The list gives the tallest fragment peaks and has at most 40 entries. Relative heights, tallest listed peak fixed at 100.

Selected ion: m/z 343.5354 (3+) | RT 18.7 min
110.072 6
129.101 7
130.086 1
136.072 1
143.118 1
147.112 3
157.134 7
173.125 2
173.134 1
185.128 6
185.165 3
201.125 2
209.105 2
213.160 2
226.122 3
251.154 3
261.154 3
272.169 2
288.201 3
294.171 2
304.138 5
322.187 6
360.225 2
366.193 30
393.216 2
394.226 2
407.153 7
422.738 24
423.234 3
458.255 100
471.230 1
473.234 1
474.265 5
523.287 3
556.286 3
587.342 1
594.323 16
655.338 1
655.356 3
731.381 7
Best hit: IAIHAYVNK
Estimated probability: 99%
Formula: C48H77N13O12
Theoretical neutral mass: 1027.5815 Da
Precursor error: +2.8 ppm
Matched intensity: 79%
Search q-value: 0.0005
Neutral mass: 1027.584 Da
Order not fixed by the main ion series: none
Annotated peaks: 458.255 = y8++ | 366.193 = y6++ | 422.738 = y7++ | 594.323 = y5 | 731.381 = y6 | 157.134 = a2 | 129.101 = y1-H2O | 322.187 = internal AIH | 110.072 = H immonium | 185.128 = b2 | 523.287 = y4 | 261.154 = y2 | 147.112 = y1 | 209.105 = internal HA | 360.225 = y3 | 130.086 = y1-NH3

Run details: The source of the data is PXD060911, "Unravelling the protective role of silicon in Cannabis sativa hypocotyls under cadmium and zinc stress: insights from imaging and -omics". Organism of origin: Cannabis sativa. Experimental condition: material: hypocotyl; treatment: cadmium + silicon. Proteins were subjected to digestion with trypsin. Note that the data were acquired on TripleTOF 6600 with CID fragmentation.